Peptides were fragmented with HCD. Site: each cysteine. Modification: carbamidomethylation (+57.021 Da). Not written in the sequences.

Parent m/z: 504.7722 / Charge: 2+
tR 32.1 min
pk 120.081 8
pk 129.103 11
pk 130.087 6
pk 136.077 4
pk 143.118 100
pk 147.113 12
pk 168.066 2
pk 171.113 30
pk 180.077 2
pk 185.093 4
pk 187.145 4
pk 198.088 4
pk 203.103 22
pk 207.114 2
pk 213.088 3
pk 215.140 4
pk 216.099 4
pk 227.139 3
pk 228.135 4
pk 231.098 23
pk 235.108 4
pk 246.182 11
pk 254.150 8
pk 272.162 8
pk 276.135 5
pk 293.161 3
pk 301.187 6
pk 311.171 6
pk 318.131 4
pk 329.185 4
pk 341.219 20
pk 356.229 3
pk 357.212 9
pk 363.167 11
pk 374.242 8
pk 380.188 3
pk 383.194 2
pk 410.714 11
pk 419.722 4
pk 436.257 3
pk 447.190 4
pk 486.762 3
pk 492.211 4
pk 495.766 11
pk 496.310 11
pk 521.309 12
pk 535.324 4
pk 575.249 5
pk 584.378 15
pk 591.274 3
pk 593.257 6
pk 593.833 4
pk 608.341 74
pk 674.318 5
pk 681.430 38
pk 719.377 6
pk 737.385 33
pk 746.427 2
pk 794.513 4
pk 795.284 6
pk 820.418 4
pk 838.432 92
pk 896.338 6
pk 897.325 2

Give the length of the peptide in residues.
9 residues long.

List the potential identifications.
GITESFQVK, probability 99%

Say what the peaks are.
120.081 is imm F; 129.103 is y(1)-H2O; 130.087 is y(1)-NH3; 143.118 is a(2); 147.113 is y(1); 171.113 is b(2); 187.145 is internal IT-CO; 203.103 is internal TE-CO; 207.114 is internal SF-CO; 213.088 is internal TE-H2O; 215.140 is internal IT; 228.135 is internal QV; 231.098 is internal TE; 235.108 is internal SF; 246.182 is y(2); 254.150 is b(3)-H2O; 272.162 is b(3); 276.135 is internal FQ; 318.131 is internal TES; 356.229 is y(3)-H2O; 357.212 is y(3)-NH3; 363.167 is internal SFQ; 374.242 is y(3); 383.194 is b(4)-H2O; 410.714 is y(7)-H2O++; 419.722 is y(7)++; 492.211 is internal ESFQ; 495.766 is parent-H2O++; 521.309 is y(4); 608.341 is y(5); 719.377 is y(6)-H2O; 737.385 is y(6); 820.418 is y(7)-H2O; 838.432 is y(7)

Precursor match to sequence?
Against the calculated m/z of 504.7717, the error is +1.1 ppm.

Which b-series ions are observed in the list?
b2 and b3.

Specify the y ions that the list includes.
y1, y2, y3, y4, y5, y6 and y7.

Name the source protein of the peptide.
T-complex protein 1 subunit beta (CCT2, P78371), residues 492 to 500.